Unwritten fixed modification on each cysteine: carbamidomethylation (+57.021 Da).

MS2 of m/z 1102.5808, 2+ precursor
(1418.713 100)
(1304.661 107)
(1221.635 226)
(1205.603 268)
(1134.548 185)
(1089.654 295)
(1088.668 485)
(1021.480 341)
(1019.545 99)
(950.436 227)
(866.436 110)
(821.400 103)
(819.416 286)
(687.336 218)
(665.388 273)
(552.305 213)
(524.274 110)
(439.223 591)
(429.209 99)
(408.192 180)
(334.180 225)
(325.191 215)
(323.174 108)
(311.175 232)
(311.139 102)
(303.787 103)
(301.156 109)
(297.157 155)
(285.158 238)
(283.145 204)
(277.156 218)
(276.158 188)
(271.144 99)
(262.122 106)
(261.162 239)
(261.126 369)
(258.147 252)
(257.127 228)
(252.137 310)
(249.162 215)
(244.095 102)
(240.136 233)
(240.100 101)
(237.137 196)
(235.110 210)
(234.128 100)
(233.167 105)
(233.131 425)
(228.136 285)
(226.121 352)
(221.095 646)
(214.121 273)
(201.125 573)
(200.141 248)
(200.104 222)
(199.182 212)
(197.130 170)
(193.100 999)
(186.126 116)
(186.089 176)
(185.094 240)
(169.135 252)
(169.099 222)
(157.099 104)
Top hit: unassigned
Observed mass: 2203.147 Da

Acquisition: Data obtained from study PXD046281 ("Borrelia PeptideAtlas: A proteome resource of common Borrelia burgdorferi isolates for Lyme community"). Source species: Borreliella burgdorferi. Experimental condition: strain: B31; time: stationary phase; method: Q Exactive.